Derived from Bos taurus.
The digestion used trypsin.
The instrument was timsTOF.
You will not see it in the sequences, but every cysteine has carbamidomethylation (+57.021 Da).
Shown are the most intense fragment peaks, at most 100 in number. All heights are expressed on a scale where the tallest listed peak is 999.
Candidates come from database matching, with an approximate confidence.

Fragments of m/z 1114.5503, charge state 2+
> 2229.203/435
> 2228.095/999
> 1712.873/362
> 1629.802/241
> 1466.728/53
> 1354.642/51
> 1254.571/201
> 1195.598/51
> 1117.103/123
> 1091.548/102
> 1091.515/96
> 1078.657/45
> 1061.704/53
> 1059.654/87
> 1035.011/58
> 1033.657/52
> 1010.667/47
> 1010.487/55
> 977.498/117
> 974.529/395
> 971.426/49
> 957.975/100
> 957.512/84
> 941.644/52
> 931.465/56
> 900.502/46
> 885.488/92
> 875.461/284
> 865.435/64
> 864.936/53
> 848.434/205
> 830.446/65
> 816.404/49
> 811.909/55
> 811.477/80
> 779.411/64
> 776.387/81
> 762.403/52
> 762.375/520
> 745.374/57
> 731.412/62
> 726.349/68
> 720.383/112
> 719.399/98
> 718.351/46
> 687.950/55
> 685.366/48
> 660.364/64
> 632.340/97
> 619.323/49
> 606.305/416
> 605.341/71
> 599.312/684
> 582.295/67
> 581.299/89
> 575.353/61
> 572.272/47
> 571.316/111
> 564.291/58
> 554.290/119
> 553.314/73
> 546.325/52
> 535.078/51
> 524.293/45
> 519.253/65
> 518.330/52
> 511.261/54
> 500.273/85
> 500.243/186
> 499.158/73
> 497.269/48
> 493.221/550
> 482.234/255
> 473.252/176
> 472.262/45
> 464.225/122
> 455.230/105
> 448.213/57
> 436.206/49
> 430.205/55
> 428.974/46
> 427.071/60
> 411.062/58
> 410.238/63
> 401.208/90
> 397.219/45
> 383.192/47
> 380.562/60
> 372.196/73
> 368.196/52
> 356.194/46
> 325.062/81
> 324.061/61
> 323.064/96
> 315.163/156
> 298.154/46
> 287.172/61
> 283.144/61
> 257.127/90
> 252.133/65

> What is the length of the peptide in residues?
Residues: 22.

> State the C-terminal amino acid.
Lysine, K.

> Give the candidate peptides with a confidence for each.
1. GSVAGGAVYLVYDQELLGSSDK	very high, 99%

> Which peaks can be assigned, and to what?
436.21: y4; 493.22: y5 +G; 606.31: y6 +L; 719.40: y7 +L; 848.43: y8 +E; 1091.52: y10 +DQ; 1254.57: y11 +Y; 1466.73: y13 +LV; 1629.80: y14 +Y; 864.94: y15^2 +V; 315.16: b4; 500.24: b7 +GGA; 599.31: b8 +V; 762.38: b9 +Y; 875.46: b10 +L; 974.53: b11 +V; 482.23: b7-H2O; 581.30: b8-H2O; 287.17: a4; 571.32: a8; 2228.10: parent; 865.44: y15^2+i

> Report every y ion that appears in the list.
y4, y5, y6, y7, y8, y10, y11, y13, y14 and y15.